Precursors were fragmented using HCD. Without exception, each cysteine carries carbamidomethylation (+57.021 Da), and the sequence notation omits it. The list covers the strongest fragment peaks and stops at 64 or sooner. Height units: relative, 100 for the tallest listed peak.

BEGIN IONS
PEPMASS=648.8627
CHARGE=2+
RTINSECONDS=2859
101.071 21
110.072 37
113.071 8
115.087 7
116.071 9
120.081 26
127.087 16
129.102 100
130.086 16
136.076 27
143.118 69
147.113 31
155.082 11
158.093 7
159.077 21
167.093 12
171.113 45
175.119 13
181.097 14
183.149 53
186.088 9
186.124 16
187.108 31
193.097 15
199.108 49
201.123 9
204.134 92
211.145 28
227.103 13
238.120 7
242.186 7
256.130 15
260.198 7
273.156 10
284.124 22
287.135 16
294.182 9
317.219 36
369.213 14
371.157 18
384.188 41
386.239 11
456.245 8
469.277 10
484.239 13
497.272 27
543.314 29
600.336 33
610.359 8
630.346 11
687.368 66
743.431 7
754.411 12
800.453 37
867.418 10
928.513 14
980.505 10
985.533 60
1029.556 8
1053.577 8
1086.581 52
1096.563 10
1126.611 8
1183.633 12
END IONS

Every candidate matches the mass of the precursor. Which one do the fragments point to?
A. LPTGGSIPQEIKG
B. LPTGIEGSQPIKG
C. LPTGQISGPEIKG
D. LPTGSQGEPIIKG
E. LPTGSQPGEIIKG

LPTGQISGPEIKG, choice C.

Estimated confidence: high
Explained peaks:
101.071,imm(Q)
127.087,int(GP-CO)
155.082,int(GP)
158.093,int(GQ-CO)
159.077,int(TG)
171.113,int(PT-CO)
181.097,int(PT-H2O)
183.149,a2
186.088,int(GQ)
186.124,y2-H2O
187.108,y2-NH3
199.108,int(PT)
201.123,int(IS)
204.134,y2
211.145,b2
227.103,int(PE)
238.120,int(PTG-H2O)
242.186,int(IK)
256.130,int(PTG)
284.124,int(GPE)
287.135,int(TGQ)
294.182,b3-H2O
317.219,y3
369.213,b4
371.157,int(SGPE)
384.188,int(PTGQ)
456.245,y9-NH3²⁺
469.277,a5
497.272,b5
543.314,y5
600.336,y6
610.359,b6
687.368,y7
754.411,b8
800.453,y8
928.513,y9
980.505,b10
985.533,y10
1086.581,y11
1183.633,y12